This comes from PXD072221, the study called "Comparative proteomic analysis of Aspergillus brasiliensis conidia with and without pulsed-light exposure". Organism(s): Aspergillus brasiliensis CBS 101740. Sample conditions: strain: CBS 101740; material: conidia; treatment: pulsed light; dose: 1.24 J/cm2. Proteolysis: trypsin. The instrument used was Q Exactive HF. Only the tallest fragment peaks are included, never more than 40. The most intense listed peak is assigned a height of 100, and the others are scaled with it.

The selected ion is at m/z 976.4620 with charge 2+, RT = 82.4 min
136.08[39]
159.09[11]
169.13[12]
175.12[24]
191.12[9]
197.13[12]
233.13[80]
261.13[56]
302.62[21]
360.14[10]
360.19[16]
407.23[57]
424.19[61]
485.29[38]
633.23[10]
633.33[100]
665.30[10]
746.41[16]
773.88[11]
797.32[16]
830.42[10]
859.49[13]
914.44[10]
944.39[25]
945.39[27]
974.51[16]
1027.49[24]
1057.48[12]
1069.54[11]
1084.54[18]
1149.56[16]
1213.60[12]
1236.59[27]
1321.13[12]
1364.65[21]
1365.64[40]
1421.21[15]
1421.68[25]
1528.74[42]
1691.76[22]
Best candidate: M(ox)LYYEFDDLLPEPYK (prob. 90%)
Modified residues: oxidation on M1 | Precursor error: +6.8 ppm | Bonds covered: 9 of 14 | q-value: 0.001 | Species: Aspergillus brasiliensis | Order taken from the database: M1-L2, F6-D7, P11-E12, P13-K15
Fragment matches: [(407.23, "y3+"), (633.33, "y5+"), (746.41, "y6+"), (859.49, "y7+"), (974.51, "y8+"), (1236.59, "y10+"), (1365.64, "y11+"), (1528.74, "y12+"), (1691.76, "y13+"), (261.13, "b2+"), (424.19, "b3+"), (197.13, "b2-CH4SO+"), (360.19, "b3-CH4SO+"), (233.13, "a2+"), (136.08, "imm(Y)")]